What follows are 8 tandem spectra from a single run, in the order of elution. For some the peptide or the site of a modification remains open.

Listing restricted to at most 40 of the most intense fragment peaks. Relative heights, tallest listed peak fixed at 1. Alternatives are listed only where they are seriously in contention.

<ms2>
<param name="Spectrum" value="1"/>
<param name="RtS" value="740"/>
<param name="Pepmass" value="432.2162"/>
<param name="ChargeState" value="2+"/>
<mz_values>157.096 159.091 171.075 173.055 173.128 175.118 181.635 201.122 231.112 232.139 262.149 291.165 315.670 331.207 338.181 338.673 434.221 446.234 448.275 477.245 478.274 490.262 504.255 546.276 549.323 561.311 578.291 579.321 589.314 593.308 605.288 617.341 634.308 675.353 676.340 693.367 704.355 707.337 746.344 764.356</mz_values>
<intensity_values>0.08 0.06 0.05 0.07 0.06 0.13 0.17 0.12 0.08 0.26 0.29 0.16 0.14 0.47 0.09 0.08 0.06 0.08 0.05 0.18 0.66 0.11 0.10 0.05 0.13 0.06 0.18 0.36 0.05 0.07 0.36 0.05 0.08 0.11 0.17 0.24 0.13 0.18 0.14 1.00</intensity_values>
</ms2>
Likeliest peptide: VGETWGSK
Confidence: 0.95
Other possibilities: none
Elemental formula: C38H58N10O13
Calculated monoisotopic mass: 862.4185 Da
Error: -0.7 ppm
Annotated peaks:
b2: 157.096
W immonium: 159.091
y3: 291.165
y4: 477.245
y5: 578.291
y6: 707.337
y7-H2O: 746.344
y7: 764.356

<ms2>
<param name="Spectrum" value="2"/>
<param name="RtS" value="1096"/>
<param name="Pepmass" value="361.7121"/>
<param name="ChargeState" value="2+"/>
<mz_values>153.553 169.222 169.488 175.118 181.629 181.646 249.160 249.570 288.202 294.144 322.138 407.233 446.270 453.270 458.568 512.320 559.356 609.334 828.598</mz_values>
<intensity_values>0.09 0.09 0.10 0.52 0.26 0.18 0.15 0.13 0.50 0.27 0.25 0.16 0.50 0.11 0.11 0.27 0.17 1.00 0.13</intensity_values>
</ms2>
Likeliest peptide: unidentified

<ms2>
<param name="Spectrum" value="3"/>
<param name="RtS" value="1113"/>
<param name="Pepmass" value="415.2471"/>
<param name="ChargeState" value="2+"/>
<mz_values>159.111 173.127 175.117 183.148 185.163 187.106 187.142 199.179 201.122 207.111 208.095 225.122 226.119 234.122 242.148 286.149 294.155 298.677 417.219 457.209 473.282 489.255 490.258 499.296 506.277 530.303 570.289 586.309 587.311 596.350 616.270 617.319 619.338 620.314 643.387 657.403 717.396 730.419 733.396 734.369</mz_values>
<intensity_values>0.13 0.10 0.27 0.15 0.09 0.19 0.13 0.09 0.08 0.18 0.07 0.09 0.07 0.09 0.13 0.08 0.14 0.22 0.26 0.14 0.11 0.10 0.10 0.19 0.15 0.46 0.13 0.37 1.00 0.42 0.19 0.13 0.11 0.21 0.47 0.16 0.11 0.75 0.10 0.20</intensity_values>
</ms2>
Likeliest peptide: VSLLNQR
Confidence: 0.90
Other possibilities: none
Elemental formula: C35H64N12O11
Calculated monoisotopic mass: 828.4818 Da
Error: -2.5 ppm
Annotated peaks:
a2: 159.111
y1: 175.117
b2: 187.106
y2-NH3: 286.149
y3: 417.219
y4: 530.303
y5: 643.387
y6: 730.419

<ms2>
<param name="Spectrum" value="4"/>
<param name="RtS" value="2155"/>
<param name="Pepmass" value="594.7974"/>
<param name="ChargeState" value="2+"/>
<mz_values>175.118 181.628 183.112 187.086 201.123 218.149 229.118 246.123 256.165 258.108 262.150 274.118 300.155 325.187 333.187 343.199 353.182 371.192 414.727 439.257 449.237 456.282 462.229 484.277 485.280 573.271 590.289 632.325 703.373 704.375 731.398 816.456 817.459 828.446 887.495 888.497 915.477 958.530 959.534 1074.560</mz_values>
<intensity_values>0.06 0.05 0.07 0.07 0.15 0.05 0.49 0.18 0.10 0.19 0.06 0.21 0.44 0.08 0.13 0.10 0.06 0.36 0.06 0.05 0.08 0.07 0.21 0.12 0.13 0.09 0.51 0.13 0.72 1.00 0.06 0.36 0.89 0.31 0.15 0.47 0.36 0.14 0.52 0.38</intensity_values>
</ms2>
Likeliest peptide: SWSPVGLEDAK
Confidence: 0.90
Other possibilities: none
Elemental formula: C53H81N13O18
Calculated monoisotopic mass: 1187.5823 Da
Error: -1.7 ppm
Annotated peaks:
y2-NH3: 201.123
y2: 218.149
a2: 246.123
b2: 274.118
y8(2+): 414.727
y9-H2O(2+): 449.237
y6: 632.325
y7: 731.398
y8: 828.446
y9: 915.477
Apparently also in the isolation window: LDAALLQEASR (2+), giving y1 175.118, b2 229.118, y2 262.150, b3 300.155, y3 333.187, b4 371.192, y4 462.229, b5 484.277, y5 590.289, y6 703.373, y7 816.456, y8 887.495, y9 958.530

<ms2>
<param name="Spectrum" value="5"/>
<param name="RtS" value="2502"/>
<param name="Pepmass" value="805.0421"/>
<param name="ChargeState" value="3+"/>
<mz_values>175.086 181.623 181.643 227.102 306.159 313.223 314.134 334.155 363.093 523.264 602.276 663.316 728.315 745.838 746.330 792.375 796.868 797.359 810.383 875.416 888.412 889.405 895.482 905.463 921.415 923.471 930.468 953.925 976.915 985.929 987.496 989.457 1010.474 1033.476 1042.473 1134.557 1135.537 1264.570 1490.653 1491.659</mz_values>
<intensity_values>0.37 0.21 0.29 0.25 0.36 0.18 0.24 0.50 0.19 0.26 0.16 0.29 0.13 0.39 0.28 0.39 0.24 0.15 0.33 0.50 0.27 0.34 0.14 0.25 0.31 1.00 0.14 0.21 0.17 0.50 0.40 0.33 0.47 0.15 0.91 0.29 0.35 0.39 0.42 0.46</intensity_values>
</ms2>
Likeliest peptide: HGTLNWTLPESSTTNTAYYEK
Confidence: 0.90
Other possibilities: none
Elemental formula: C107H157N27O37
Calculated monoisotopic mass: 2412.1234 Da
Error: -7.8 ppm
Annotated peaks:
PES internal: 314.134
b5: 523.264
y4: 602.276
y13(2+): 745.838
b7-H2O: 792.375
b7: 810.383
y7: 888.412
a8: 895.482
b8-H2O: 905.463
b8: 923.471
y8: 989.457
y11: 1264.570
y13: 1490.653
y13 isotope: 1491.659

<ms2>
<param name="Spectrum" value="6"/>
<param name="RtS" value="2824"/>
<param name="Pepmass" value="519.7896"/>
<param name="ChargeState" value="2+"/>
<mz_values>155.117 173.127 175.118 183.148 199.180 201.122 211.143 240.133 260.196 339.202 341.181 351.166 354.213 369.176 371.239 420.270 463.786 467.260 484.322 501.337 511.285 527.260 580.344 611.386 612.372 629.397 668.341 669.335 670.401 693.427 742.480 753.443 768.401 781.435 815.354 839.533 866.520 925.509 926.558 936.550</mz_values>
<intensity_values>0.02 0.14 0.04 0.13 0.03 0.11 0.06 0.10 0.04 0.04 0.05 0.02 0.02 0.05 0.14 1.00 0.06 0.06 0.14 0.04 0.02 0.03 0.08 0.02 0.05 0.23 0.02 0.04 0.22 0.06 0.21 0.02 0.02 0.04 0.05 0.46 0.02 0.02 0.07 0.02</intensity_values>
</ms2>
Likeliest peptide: not identified

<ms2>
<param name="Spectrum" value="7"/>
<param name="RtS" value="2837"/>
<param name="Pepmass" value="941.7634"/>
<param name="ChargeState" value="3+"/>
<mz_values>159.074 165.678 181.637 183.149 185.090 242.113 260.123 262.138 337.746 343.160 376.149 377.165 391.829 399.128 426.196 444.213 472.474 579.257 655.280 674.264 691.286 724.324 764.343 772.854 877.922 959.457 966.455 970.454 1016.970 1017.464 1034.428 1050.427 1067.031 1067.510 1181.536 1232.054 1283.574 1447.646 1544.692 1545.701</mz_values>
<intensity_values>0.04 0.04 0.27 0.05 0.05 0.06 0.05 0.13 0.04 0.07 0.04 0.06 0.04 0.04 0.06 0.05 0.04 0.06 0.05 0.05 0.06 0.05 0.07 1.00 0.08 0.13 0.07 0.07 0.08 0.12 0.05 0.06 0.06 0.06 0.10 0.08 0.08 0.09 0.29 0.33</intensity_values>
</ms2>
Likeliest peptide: no peptide assigned

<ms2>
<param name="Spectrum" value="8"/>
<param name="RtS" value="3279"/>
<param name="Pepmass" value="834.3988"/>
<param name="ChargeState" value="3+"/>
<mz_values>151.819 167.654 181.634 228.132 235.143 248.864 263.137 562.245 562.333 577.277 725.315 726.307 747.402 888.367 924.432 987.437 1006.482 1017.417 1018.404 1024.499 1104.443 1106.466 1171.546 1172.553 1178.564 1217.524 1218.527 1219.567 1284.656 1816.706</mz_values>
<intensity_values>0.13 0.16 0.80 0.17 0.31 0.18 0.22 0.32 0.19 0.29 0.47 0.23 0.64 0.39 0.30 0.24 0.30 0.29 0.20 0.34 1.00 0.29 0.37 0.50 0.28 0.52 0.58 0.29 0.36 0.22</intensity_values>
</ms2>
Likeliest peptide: KENSITYSTFILSEYYNDADK
Confidence: 0.90
Other possibilities: none
Elemental formula: C112H165N25O40
Calculated monoisotopic mass: 2500.1646 Da
Error: +4.0 ppm
Annotated peaks:
y5: 562.245
b10-H2O(2+): 577.277
y6: 725.315
y7: 888.367
b9-H2O: 1006.482
y8: 1017.417
b9: 1024.499
y9: 1104.443
b10: 1171.546
b10 isotope: 1172.553
y10: 1217.524
y10 isotope: 1218.527
b11: 1284.656

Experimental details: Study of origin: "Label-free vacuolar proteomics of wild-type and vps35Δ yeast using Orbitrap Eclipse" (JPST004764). organism=Saccharomyces cerevisiae. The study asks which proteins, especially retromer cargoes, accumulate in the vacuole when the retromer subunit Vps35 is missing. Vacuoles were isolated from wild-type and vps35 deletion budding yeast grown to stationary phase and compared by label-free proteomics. Sample details: strain: BY4741; material: isolated vacuoles; genotype: vps35 deletion; time: stationary phase. The protein sample was treated with trypsin for digestion. Fragment spectra were generated by HCD and measured on Orbitrap Eclipse.